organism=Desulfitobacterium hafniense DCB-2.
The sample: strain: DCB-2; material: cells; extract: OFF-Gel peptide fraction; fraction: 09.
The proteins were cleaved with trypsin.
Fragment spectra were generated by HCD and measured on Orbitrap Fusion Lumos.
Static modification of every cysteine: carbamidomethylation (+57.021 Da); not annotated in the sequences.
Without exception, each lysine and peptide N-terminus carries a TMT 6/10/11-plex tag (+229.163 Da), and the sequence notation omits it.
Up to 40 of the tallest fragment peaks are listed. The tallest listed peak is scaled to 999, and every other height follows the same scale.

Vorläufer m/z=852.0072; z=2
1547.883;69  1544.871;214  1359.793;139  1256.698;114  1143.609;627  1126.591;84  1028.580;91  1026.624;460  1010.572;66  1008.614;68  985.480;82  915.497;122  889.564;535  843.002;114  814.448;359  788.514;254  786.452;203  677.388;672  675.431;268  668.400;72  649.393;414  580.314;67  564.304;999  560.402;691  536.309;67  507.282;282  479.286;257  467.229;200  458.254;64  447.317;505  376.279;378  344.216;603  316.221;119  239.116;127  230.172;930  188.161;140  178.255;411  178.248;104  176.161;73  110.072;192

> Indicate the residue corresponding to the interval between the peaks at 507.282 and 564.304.
A gap of 57.022 fits glycine (G), residue mass 57.021.

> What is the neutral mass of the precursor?
It comes to 1702.000 Da, via (m/z − 1.00728) × 2.

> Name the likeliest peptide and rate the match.
NYGIHTLDIAK - high, 99%

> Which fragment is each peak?
110.07: Imm-H
230.17: cleaved tag
239.12: int. HT
316.22: a1
344.22: b1
376.28: y1
447.32: y2
458.25: b6^2
467.23: int. HTLD
479.29: a2
507.28: b2
536.31: a3
560.40: y3
564.30: b3
649.39: a4
675.43: y4
677.39: b4
786.45: a5
788.51: y5
814.45: b5
843.00: precursor-H2O^2
889.56: y6
915.50: b6
1008.61: y7-H2O
1010.57: b7-H2O
1026.62: y7
1028.58: b7
1126.59: b8-NH3
1143.61: b8
1256.70: b9
1359.79: y10

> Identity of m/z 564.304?
Assignment for m/z 564.304: b3, i.e. the first 3 residues (NYG), charge 1+.

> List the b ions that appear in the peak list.
b1, b2, b3, b4, b5, b6, b7, b8 and b9.

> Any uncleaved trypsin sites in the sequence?
No missed sites.

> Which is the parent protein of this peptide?
Probable glycine dehydrogenase (decarboxylating) subunit 2 (gcvPB, B8FT30), residues 392 to 402.